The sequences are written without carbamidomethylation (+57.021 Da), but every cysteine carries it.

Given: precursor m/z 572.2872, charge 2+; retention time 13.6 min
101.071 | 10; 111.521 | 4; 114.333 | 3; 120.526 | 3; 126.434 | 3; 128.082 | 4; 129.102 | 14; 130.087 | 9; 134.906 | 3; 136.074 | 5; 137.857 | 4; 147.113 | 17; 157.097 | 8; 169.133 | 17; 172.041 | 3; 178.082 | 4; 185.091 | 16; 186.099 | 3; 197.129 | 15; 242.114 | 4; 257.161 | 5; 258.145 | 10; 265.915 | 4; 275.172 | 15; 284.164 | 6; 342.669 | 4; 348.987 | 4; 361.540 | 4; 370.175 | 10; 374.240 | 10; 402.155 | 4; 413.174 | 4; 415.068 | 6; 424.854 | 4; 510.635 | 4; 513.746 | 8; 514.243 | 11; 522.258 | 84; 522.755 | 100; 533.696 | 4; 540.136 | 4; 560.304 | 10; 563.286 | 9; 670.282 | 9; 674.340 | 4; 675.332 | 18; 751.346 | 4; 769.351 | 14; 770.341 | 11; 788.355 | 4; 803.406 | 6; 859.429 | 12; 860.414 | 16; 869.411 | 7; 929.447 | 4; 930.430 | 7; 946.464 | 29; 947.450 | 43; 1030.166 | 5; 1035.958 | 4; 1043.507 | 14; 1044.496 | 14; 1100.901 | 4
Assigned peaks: {"y1 +K": 147.11, "y2 +Q": 275.17, "y3 +V": 374.24, "y5 +AD": 560.30, "y6 +N[Deamidated]": 675.33, "y8 +GQ": 860.41, "y9 +S": 947.45, "y10 +P": 1044.50, "y10++": 522.76, "b2 +VP": 197.13, "b3 +S": 284.16, "b8": 770.34, "b9 +V": 869.41, "y1-H2O": 129.10, "y1-NH3": 130.09, "y2-H2O": 257.16, "y2-NH3": 258.15, "y9-H2O": 929.45, "y9-NH3": 930.43, "y10-H2O++": 513.75, "y10-NH3++": 514.24, "a2": 169.13, "p-H2O++": 563.29, "internal PS-CO": 157.10, "internal PS": 185.09, "internal PSG": 242.11, "internal PSGQ": 370.18, "Imm-Q": 101.07}
First choice: VPSGQN[Deamidated]ADVQK
Confidence in the match: 90%
Alternatives: VPSGQ[Deamidated]NADVQK (10%)
The doubt is over which residue is modified.
Molecular formula: C47H78N14O19; Calculated monoisotopic mass: 1142.5568 Da; Precursor error: +2.7 ppm; Bonds covered: 8 of 10; Neutral mass: 1142.560 Da; Residues whose order the peaks leave open: G4-Q5, A7-D8

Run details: This one is from Homo sapiens. enzyme=trypsin. The spectra were recorded with HCD fragmentation.